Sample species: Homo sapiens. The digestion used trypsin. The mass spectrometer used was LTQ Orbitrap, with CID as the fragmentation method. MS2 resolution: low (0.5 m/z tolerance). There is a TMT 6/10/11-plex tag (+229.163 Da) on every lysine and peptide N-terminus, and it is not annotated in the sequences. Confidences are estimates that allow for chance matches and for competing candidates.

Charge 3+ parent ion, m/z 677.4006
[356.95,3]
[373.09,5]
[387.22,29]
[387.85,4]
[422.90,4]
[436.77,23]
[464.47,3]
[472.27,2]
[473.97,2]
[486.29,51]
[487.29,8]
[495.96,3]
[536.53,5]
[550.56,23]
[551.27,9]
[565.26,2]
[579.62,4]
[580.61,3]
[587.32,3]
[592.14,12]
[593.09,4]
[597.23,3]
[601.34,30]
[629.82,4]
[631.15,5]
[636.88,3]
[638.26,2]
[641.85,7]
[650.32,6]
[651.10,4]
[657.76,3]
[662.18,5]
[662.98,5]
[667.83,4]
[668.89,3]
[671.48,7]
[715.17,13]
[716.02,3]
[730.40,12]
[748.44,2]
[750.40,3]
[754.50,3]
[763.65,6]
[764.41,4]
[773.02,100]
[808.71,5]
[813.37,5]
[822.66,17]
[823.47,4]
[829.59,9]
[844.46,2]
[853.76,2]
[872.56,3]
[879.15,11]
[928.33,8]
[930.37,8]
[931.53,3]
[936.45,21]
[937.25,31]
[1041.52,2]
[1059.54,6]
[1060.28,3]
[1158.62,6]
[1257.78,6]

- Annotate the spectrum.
  y(3) +IVR: 387.22
y(4) +V: 486.29
y(5) +D: 601.34
y(6) +E: 730.40
y(7) +V: 829.59
y(9) +ET: 1059.54
y(10) +V: 1158.62
y(11) +V: 1257.78
b(1) +K: 587.32
b(4) +GEV: 872.56
b(4)++: 436.77
b(6)++ +VE: 551.27
b(9)++ +TVE: 715.17
b(10)++ +D: 773.02
b(11)++ +V: 822.66
b(12)++ +I: 879.15
b(13)++ +V: 928.33
y(9)-H2O: 1041.52
y(4) 13C: 487.29

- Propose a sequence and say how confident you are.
  KGEVVETVEDVIVR
How sure: almost certain, 99%
Runners-up: -

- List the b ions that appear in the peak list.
  b1, b4, b6, b9, b10, b11, b12 and b13.

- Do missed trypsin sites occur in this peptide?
  1 found, after K1.